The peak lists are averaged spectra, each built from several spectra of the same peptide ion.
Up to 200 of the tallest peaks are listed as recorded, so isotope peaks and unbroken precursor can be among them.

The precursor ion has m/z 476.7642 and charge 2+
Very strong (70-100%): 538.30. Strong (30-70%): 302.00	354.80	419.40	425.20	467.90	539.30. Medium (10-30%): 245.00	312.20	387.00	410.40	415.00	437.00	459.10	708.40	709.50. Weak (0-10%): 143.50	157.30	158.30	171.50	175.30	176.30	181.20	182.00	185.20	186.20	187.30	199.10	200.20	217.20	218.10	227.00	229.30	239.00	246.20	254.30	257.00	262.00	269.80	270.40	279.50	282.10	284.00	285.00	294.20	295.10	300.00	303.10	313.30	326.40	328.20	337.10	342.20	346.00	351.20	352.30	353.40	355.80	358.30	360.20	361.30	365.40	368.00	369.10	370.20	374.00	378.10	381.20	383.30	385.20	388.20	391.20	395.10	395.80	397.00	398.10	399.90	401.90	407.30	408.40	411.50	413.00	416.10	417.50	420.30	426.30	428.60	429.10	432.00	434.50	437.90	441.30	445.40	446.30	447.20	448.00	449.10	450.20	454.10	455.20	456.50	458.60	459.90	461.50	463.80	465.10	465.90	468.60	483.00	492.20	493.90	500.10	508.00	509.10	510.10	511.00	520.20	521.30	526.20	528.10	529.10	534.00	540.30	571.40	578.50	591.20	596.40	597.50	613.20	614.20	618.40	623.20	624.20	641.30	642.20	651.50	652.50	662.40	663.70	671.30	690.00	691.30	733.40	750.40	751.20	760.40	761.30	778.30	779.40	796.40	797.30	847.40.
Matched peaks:
312.20	y_2 +HR
425.20	y_3 +L
538.30	y_4 +L
269.80	y_4++
651.50	y_5 +I
708.40	y_6 +G
354.80	y_6++
419.40	y_7++ +E
245.00	b_2 +DE
302.00	b_3 +G
415.00	b_4 +I
528.10	b_5 +L
641.30	b_6 +L
778.30	b_7 +H
294.20	y_2-H2O
410.40	y_7-H2O++
284.00	b_3-H2O
510.10	b_5-H2O
217.20	a_2
467.90	precursor-H2O++
416.10	b_4 isotope
426.30	y_3 isotope
511.00	b_5-H2O isotope
529.10	b_5 isotope
539.30	y_4 isotope
642.20	b_6 isotope
652.50	y_5 isotope
709.50	y_6 isotope
779.40	b_7 isotope
Call: DEGILLHR
Probability: 99%
Modifications: none | Formula: C41H69N13O13 | Intensity explained: 74% | Cleavages seen: 7 of 7 | Stretches of unproven order: none

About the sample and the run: Taxonomy: Escherichia coli. Ion dissociation was performed by CID. Fragment m/z values are accurate only to about 0.5.